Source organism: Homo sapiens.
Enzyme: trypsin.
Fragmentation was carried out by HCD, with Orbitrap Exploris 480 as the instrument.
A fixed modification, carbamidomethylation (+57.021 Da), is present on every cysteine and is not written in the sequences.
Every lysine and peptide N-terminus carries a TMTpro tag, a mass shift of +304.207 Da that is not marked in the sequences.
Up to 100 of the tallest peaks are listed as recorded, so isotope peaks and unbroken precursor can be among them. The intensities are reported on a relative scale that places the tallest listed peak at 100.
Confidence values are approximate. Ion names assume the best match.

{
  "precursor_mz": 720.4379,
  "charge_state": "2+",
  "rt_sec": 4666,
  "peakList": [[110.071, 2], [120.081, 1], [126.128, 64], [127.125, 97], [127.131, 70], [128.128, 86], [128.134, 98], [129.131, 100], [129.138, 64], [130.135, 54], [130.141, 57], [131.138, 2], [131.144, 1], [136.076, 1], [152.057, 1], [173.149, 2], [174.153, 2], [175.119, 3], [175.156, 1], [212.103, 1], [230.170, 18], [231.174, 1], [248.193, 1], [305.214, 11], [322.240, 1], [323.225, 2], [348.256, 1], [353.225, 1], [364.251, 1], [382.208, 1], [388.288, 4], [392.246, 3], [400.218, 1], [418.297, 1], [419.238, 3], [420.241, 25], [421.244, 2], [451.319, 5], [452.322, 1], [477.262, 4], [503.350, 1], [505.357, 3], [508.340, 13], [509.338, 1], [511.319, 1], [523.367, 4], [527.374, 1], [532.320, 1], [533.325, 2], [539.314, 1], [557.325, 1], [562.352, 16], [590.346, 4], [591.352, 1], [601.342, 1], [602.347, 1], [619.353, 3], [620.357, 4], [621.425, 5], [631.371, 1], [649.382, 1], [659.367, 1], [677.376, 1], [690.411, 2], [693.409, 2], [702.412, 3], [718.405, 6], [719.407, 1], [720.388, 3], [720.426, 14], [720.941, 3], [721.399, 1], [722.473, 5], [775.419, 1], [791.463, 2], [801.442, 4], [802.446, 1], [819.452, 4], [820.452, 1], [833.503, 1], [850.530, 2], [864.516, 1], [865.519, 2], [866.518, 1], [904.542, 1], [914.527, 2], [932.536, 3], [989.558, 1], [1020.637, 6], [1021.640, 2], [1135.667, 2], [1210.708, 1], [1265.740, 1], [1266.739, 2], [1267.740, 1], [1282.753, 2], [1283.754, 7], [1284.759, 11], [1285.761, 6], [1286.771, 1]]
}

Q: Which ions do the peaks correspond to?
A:
- tag reporter, 126.13
- tag reporter, 127.13
- tag reporter, 127.13
- tag reporter, 128.13
- tag reporter, 128.13
- tag reporter, 129.13
- tag reporter, 129.14
- tag reporter, 130.14
- tag reporter, 130.14
- tag reporter, 131.14
- tag reporter, 131.14
- cleaved tag, 305.21
- y4-NH3^2, 353.23
- a1, 392.25
- int GIQT, 400.22
- b1, 420.24
- b1 isotope, 421.24
- y1, 451.32
- y1 isotope, 452.32
- b2, 477.26
- y2, 508.34
- y2 isotope, 509.34
- a3, 562.35
- b3, 590.35
- b3 isotope, 591.35
- y3, 621.43
- a4, 690.41
- b4, 718.41
- b4 isotope, 719.41
- y4, 722.47
- b5-H2O, 801.44
- b5-H2O isotope, 802.45
- b5, 819.45
- b5 isotope, 820.45
- y5-NH3, 833.50
- y5, 850.53
- a6, 904.54
- b6-H2O, 914.53
- b6, 932.54
- b7, 989.56
- y7, 1020.64
- y7 isotope, 1021.64

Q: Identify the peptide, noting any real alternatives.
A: N[+0.9840]GIQTIGK
Reliability: confident, 99%

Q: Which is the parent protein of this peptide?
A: Cysteine-rich secretory protein LCCL domain-containing 1 (CRISPLD1, Q9H336), residues 370 to 377.

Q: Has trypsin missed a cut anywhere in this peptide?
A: It has none.